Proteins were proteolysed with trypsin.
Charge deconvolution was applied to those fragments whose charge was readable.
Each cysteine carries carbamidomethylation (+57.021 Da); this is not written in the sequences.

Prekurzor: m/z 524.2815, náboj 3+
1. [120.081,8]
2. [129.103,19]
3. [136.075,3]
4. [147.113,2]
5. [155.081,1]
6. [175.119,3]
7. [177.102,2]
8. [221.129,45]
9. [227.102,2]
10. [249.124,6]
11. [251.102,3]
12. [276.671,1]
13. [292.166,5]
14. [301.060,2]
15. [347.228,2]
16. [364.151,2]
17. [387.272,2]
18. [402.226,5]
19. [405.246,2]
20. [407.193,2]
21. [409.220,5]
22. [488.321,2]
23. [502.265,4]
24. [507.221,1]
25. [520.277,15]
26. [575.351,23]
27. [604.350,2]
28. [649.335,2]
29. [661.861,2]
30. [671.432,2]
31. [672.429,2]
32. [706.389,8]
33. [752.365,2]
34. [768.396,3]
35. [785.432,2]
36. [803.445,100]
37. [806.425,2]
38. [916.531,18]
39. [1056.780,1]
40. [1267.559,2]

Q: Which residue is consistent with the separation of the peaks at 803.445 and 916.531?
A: For a gap of 113.086, the match is leucine or isoleucine (L/I), with residue mass 113.084.

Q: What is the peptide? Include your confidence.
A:
* TFDYKIPMSTVLR | 99%

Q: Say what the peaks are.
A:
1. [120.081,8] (imm F)
2. [129.103,19] (n/a)
3. [136.075,3] (imm Y)
4. [147.113,2] (n/a)
5. [155.081,1] (n/a)
6. [175.119,3] (y1)
7. [177.102,2] (n/a)
8. [221.129,45] (a2)
9. [227.102,2] (n/a)
10. [249.124,6] (b2)
11. [251.102,3] (n/a)
12. [276.671,1] (n/a)
13. [292.166,5] (internal-YK)
14. [301.060,2] (n/a)
15. [347.228,2] (n/a)
16. [364.151,2] (b3)
17. [387.272,2] (y3)
18. [402.226,5] (y7(2+))
19. [405.246,2] (n/a)
20. [407.193,2] (internal-DYK)
21. [409.220,5] (n/a)
22. [488.321,2] (y4)
23. [502.265,4] (n/a)
24. [507.221,1] (n/a)
25. [520.277,15] (internal-DYKI)
26. [575.351,23] (y5)
27. [604.350,2] (y10(2+))
28. [649.335,2] (n/a)
29. [661.861,2] (y11(2+))
30. [671.432,2] (n/a)
31. [672.429,2] (n/a)
32. [706.389,8] (y6)
33. [752.365,2] (n/a)
34. [768.396,3] (b6)
35. [785.432,2] (y7-H2O)
36. [803.445,100] (y7)
37. [806.425,2] (n/a)
38. [916.531,18] (y8)
39. [1056.780,1] (n/a)
40. [1267.559,2] (n/a)